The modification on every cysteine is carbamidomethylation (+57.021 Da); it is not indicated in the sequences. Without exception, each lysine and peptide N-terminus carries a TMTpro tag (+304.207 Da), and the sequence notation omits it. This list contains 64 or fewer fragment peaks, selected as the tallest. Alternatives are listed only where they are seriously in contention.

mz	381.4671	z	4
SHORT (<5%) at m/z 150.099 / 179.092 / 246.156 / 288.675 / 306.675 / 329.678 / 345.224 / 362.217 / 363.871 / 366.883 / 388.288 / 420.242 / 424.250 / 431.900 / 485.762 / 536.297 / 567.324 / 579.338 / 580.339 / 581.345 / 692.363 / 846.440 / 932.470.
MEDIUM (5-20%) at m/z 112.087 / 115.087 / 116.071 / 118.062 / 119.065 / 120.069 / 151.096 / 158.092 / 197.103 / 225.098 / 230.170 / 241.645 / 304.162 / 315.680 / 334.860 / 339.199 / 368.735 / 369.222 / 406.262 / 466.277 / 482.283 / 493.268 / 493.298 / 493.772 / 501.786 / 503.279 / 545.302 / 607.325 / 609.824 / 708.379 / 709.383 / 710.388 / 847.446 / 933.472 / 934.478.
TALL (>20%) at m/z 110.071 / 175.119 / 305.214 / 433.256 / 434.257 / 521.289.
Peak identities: y1 175.12, y2 304.16, y3++ 368.74, y3+++ 246.16, y4++ 433.26, y5++ 501.79, y5+++ 334.86, y6++ 545.30, y6+++ 363.87, b1 434.26, b2 521.29, b3++ 329.68, y1-NH3 158.09, y4-H2O++ 424.25, y5-NH3++ 493.27, y6-H2O++ 536.30, b2-H2O 503.28, a1 406.26, a2 493.30, internal SH-CO 197.10, internal SH 225.10, immonium H 110.07, immonium R-NH3 112.09, intact tag 305.21
Shortlist:
1. ESHEKER, probability 99%
Bond coverage: 6 of 6
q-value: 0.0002
Protein: Mitochondrial potassium channel (CCDC51, Q96ER9)

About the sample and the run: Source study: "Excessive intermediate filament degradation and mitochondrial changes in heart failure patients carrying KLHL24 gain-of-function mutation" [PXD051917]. In terms of species, the sample is from Homo sapiens. The digesting enzyme was trypsin. Instrument used: Orbitrap Exploris 480. Fragmentation used: HCD.